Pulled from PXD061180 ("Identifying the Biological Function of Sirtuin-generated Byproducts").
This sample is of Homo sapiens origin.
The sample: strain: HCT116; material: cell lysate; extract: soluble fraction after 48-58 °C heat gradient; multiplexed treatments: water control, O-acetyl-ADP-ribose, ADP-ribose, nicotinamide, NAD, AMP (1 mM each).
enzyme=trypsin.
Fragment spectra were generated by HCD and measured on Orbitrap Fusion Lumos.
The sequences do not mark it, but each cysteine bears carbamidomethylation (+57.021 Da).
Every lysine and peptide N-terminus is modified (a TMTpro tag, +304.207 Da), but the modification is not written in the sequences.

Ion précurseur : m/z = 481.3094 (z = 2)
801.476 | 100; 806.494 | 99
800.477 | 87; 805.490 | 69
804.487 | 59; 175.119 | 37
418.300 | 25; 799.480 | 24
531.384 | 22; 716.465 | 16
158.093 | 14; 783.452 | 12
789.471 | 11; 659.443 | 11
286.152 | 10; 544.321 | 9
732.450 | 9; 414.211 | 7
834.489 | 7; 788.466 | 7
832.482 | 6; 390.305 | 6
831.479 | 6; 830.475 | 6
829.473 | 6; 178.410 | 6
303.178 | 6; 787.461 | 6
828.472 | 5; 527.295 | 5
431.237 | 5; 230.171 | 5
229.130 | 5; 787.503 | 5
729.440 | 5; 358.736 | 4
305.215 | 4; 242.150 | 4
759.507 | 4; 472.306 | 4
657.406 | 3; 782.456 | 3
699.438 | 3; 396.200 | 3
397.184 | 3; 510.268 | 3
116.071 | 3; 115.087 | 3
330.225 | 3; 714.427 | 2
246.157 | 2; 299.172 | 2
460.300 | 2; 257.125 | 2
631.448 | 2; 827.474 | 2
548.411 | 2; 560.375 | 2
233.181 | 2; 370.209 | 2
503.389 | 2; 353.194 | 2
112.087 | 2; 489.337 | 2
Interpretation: ILGAGAR (prob. 95%)
Modifications: only the fixed ones
Chemical formula: C36[13C]7H77N11[15N]2O11
Precursor error: +0.1 ppm
Share of listed intensity explained: 27%
Backbone bonds with an ion: 5 of 6
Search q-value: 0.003
Residues whose order the peaks leave open: G3-A4
Fragment assignments:
imm. R-NH3: 112.087
y1-NH3: 158.093
y1: 175.119
y2-NH3: 229.130
int. LGA: 242.150
y2: 246.157
int. GAGA: 257.125
y3-NH3: 286.152
int. LGAG: 299.172
y3: 303.178
intact tag: 305.215
a1: 390.305
y5-NH3: 414.211
b1: 418.300
y5: 431.237
parent-H2O²⁺: 472.306
a2: 503.389
y6-NH3: 527.295
b2: 531.384
y6: 544.321
a4: 631.448
b4: 659.443
b5: 716.465
a6: 759.507
b6: 787.503